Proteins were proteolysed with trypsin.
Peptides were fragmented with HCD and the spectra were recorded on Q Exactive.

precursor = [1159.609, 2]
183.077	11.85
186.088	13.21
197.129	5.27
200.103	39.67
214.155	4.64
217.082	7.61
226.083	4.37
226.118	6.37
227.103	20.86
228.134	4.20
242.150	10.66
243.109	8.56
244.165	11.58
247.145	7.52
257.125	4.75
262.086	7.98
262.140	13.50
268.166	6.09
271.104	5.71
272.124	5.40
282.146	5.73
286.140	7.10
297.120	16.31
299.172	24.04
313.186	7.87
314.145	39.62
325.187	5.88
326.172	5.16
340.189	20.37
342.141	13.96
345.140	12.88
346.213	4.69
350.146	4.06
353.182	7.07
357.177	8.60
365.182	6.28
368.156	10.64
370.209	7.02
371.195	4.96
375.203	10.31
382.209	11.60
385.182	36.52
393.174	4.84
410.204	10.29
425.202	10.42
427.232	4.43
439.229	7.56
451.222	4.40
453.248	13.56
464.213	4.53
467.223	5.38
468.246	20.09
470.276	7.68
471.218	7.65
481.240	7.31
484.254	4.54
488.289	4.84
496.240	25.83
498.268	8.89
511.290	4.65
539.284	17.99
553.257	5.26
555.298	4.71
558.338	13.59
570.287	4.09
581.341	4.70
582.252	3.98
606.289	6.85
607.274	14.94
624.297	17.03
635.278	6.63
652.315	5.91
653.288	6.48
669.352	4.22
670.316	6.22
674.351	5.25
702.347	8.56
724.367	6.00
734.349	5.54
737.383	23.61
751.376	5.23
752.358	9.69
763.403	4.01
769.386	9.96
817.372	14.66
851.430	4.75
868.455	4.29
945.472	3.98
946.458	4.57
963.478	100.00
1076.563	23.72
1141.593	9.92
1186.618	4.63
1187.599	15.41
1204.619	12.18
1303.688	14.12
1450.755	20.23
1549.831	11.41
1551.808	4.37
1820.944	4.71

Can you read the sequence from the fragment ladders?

Charge 2+ and m/z 1159.609 put the neutral mass of the precursor at 2317.203 Da.

From the C-terminus, the y series, with water plus one proton (19.018) as its origin:
y2 262.140: +243.122 = a mass that would fit D + K, or R + S
y3 425.202: +163.062 = Y
y4 496.240: +71.038 = A
y5 624.297: +128.057 = Q
y6 737.383: +113.086 = L/I
y8 963.478: +226.095 = a mass that would fit E + P
y9 1076.563: +113.085 = L/I
y10 1204.619: +128.056 = Q
y11 1303.688: +99.069 = V
y12 1450.755: +147.067 = F
y13 1549.831: +99.076 = V
y ion 1820.944: +271.113 = a mass that would fit D + R
Gap from the last y ion to MH+: 497.27 = residues not identified by this step

b-ion series, N-terminus onward, starting at 1.007 (a proton):
b2 200.103: +199.096 = a mass that would fit A + Q
b3 314.145: +114.042 = N
b4 385.182: +71.037 = A
b5 498.268: +113.086 = L/I
b7 670.316: +172.048 = a mass that would fit D + G
b8 769.386: +99.070 = V
b9 868.455: +99.069 = V

These steps get as far as <gap 199.096>NAL<gap 172.048>VVFVQL<gap 226.095>LQAY<gap 243.122>, leaving the gaps open. I and L are not distinguished.

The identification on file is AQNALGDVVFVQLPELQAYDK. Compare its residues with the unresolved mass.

AQ weighs 199.096, for the gap of 199.096.
GD weighs 172.048, for the gap of 172.048.
PE weighs 226.095, for the gap of 226.095.
DK weighs 243.122, for the gap of 243.122.
Calculated mass 2317.195 Da; observed 2317.203 Da.

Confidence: 0.99
Matched peaks: 183.077 b2-NH3, 186.088 internal-NA, 200.103 b2, 214.155 internal-QL-CO, 227.103 internal-PE, 228.134 internal-VQ, 242.150 internal-QL, 243.109 internal-QN, 247.145 internal-VF, 262.140 y2, 272.124 internal-GDV, 286.140 internal-LGD, 297.120 b3-NH3, 299.172 internal-NAL, 313.186 internal-LQA, 314.145 b3, 340.189 internal-LPE, 346.213 internal-VVF, 353.182 internal-ELQ-H2O, 357.177 internal-ALGD, 368.156 b4-NH3, 371.195 internal-ELQ, 375.203 internal-FVQ, 385.182 b4, 425.202 y3, 427.232 internal-QNAL, 468.246 internal-QLPE, 470.276 a5, 481.240 b5-NH3, 488.289 internal-FVQL, 496.240 y4, 498.268 b5, 539.284 internal-PELQA, 606.289 y5-H2O, 607.274 y5-NH3, 624.297 y5, 653.288 b7-NH3, 670.316 b7, 702.347 internal-PELQAY, 737.383 y6, 751.376 b8-H2O, 752.358 b8-NH3, 769.386 b8, 851.430 b9-NH3, 868.455 b9, 945.472 y8-H2O, 946.458 y8-NH3, 963.478 y8, 1076.563 y9, 1186.618 y10-H2O, 1187.599 y10-NH3, 1204.619 y10, 1303.688 y11, 1450.755 y12, 1549.831 y13, 1820.944 y16